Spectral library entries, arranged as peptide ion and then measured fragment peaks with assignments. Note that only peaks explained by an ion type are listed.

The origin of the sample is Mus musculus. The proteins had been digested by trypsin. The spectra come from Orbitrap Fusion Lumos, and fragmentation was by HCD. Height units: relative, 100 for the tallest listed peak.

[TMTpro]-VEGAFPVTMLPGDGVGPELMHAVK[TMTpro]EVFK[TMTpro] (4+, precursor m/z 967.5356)
104.053/3% imm M
120.081/8% imm F
169.134/7% internal-PV-CO
197.129/6% internal-PV
270.109/4% internal-PGD
280.166/38% internal-PVT-H2O
298.177/13% internal-PVT
327.130/4% internal-PGDG
404.283/6% b1
451.320/8% y1
533.326/4% b2
590.349/4% b3
598.390/7% y2
633.390/3% a4
661.385/32% b4
714.960/4% y7 2+
780.459/7% a5
783.489/5% y8 2+
808.454/100% b5
826.502/4% y4
840.139/5% y18 3+
1004.576/7% b7
1018.600/5% y12 2+
1047.109/12% y13 2+
1087.613/10% b8-H2O
1105.625/6% b8
1125.156/6% y15 2+
1236.665/5% b9
1259.702/22% y18 2+
1349.751/4% b10
1428.922/3% y7
Confidence: high, 90%

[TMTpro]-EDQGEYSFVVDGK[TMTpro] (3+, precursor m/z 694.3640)
102.055/10% imm E
120.081/64% imm F
136.076/53% imm Y
187.072/11% internal-GE
305.215/13% intact tag
434.258/12% b1
451.320/26% y1
508.342/73% y2
549.285/19% b2
623.369/82% y3
677.343/34% b3
722.438/57% y4
734.364/34% b4
821.506/15% y5
835.410/7% a5
846.381/5% b5-NH3
863.408/100% b5
1026.470/16% b6
1095.493/59% b7-H2O
1113.502/23% b7
1242.557/7% b8-H2O
1260.573/12% b8
Confidence: very high, 99%

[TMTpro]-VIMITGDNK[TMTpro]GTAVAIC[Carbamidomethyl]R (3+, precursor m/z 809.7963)
175.119/32% y1
305.214/37% intact tag
318.123/14% y2-NH3
335.150/13% y2
376.288/41% a1
404.283/100% b1
517.367/55% b2
519.271/22% y4
648.408/52% b3
689.376/13% y6
697.400/29% y10 2+
761.492/25% b4
847.446/25% y8
905.526/11% b12 2+
1012.558/12% y16 2+
1013.052/26% y16 2+ isotope
1034.588/17% b7
1393.797/13% y10
1565.834/11% y12
1666.892/15% y13
1667.884/18% y13 isotope
Confidence: very high, 99%

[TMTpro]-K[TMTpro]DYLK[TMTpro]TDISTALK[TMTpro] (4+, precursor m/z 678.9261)
136.076/17% imm Y
305.215/51% intact tag
426.775/26% b2 2+
451.320/100% y1
564.404/41% y2
593.028/64% b7 3+
635.445/22% y3
717.095/17% b11 3+
736.491/16% y4
823.524/25% y5
936.607/28% y6
Confidence: very high, 99%

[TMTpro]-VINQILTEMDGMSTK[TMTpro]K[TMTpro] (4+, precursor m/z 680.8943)
228.135/6% internal-IN
231.098/8% internal-TE
243.109/8% internal-NQ
305.215/7% intact tag
376.288/5% a1
404.283/49% b1
442.315/8% y2 2+
451.321/21% y1
492.840/13% y3 2+
517.368/37% b2
536.356/29% y4 2+
601.876/7% y5 2+
630.386/42% y6 2+
631.411/29% b3
687.900/32% y7 2+
731.475/7% a4
753.421/27% y8 2+
759.470/100% b4
817.943/12% y9 2+
868.466/26% y10 2+
872.554/29% b5
916.004/5% y11-H2O 2+
925.009/15% y11 2+
985.638/12% b6
Confidence: very high, 99%